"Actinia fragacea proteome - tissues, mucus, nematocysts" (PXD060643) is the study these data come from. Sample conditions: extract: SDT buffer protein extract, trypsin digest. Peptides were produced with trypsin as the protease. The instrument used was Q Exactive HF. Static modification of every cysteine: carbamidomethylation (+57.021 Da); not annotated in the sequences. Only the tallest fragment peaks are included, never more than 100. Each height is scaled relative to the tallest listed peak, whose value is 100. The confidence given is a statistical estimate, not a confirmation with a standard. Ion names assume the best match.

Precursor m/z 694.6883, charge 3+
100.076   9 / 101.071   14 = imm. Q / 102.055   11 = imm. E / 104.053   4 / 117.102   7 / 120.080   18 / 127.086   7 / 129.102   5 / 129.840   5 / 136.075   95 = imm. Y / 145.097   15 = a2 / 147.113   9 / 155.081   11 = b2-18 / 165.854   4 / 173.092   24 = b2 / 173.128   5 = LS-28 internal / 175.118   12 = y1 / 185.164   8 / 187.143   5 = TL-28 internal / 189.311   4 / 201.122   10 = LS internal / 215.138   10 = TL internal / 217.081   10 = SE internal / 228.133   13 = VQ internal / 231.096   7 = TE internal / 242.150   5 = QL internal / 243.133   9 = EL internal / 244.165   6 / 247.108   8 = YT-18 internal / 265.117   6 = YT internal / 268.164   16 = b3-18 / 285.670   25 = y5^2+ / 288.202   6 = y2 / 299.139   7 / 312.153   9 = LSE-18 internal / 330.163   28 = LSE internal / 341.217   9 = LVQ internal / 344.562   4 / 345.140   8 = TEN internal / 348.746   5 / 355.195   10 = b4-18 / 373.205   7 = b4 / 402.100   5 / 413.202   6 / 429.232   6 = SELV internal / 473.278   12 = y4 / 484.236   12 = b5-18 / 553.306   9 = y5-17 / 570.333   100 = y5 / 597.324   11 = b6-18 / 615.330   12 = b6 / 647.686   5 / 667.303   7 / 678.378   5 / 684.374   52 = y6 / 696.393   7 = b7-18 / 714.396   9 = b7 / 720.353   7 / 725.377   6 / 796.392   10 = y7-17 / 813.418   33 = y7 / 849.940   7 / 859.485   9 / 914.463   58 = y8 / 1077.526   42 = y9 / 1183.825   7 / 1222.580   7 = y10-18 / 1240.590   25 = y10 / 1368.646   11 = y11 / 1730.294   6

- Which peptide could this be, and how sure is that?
  ATLSELVQYYTENPGQLR
P(correct): 99%
Alternative assignments: none